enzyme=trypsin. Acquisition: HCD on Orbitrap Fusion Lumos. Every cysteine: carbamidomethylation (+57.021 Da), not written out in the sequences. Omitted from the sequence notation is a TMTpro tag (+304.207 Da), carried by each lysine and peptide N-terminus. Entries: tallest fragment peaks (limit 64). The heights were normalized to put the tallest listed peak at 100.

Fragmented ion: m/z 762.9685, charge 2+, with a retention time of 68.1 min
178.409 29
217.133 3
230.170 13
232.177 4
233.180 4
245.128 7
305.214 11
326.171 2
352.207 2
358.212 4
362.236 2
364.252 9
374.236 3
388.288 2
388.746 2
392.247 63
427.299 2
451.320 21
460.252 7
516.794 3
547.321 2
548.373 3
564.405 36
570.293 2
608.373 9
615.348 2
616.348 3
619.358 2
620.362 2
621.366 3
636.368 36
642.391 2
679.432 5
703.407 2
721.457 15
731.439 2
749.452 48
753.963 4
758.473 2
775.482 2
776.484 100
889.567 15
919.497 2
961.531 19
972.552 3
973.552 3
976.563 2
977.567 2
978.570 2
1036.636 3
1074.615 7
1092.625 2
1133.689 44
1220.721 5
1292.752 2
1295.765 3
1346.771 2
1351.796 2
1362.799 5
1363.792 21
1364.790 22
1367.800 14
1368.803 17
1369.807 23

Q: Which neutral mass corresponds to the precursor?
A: Neutral mass: 1523.922 Da; formula: (m/z − 1.00728) × 2.

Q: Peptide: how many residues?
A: Number of residues: 8.

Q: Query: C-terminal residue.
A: Lysine (K)

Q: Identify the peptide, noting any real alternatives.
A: SPFLPDLK
Confidence: 99%

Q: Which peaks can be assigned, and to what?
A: int. PF-CO = 217.133, int. PF = 245.128, cleaved tag = 305.214, int. LPD = 326.171, int. PFL = 358.212, a1 = 364.252, y4++ = 388.746, b1 = 392.247, y1 = 451.320, y2 = 564.405, int. PFLPD = 570.293, a3 = 608.373, b3 = 636.368, y3 = 679.432, a4 = 721.457, b4-H2O = 731.439, b4 = 749.452, precursor-H2O++ = 753.963, y4-H2O = 758.473, y4 = 776.484, y5 = 889.567, b6 = 961.531, y6 = 1036.636, b7 = 1074.615, y7 = 1133.689

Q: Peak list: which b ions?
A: b1, b3, b4, b6 and b7.

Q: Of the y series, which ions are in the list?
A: y1, y2, y3, y4, y5, y6 and y7.

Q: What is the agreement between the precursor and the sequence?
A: The m/z should be 762.9677 in theory, so the error is +1.0 ppm.